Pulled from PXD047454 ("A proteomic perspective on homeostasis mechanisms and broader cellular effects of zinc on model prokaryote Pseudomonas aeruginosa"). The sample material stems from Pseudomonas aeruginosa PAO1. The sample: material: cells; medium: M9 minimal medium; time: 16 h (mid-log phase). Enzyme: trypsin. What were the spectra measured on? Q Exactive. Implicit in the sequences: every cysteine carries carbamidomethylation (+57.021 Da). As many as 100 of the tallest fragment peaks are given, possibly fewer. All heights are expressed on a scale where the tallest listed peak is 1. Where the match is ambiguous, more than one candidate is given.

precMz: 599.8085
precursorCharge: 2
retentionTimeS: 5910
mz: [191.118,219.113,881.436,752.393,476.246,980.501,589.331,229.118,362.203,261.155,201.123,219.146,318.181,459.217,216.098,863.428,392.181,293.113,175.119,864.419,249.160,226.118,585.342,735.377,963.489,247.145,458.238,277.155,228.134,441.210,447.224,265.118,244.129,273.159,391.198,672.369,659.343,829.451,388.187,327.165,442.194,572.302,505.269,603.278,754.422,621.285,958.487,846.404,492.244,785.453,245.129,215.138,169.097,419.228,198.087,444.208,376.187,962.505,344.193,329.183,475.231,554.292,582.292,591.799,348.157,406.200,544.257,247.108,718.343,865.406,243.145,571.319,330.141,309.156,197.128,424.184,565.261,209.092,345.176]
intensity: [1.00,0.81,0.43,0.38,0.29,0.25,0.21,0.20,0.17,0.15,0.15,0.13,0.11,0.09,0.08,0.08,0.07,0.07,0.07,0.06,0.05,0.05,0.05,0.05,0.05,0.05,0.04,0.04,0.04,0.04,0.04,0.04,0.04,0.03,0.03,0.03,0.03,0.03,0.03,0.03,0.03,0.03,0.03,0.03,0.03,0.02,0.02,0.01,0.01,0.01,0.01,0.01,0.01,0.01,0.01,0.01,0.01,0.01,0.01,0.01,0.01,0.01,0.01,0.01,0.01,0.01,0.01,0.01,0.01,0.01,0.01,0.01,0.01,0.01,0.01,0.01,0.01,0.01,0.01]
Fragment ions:
| m/z | ion |
|---|---|
| 261.155 | y2+ +NK |
| 362.203 | y3+ +T |
| 476.246 | y4+ +N |
| 589.331 | y5+ +L |
| 752.393 | y6+ +Y |
| 881.436 | y7+ +E |
| 980.501 | y8+ +V |
| 219.113 | b2+ +AF |
| 318.181 | b3+ +V |
| 447.224 | b4+ +E |
| 243.145 | y2-H2O+ |
| 244.129 | y2-NH3+ |
| 344.193 | y3-H2O+ |
| 345.176 | y3-NH3+ |
| 458.238 | y4-H2O+ |
| 459.217 | y4-NH3+ |
| 571.319 | y5-H2O+ |
| 572.302 | y5-NH3+ |
| 863.428 | y7-H2O+ |
| 191.118 | a2+ |
| 419.228 | a4+ |
| 198.087 | int NT-H2O |
| 201.123 | int VE-CO |
| 216.098 | int NT |
| 228.134 | int LN |
| 229.118 | int VE |
| 247.145 | int FV |
| 249.160 | int YL-CO |
| 265.118 | int EY-CO |
| 277.155 | int YL |
| 293.113 | int EY |
| 329.183 | int LNT |
| 330.141 | int NTN |
| 376.187 | int FVE |
| 388.187 | int EYL-H2O |
| 391.198 | int YLN |
| 392.181 | int VEY |
| 406.200 | int EYL |
| 492.244 | int YLNT |
| 505.269 | int VEYL |
Match: AFVEYLNTNK
Match probability: 99%
Modifications: none
Error: -0.5 ppm
Share of listed intensity explained: 83%
Bonds covered: 7 of 9
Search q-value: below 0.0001
Protein's organism: Pseudomonas aeruginosa
Observed mass: 1197.602 Da
Residues whose order the peaks leave open: A1-F2, N9-K10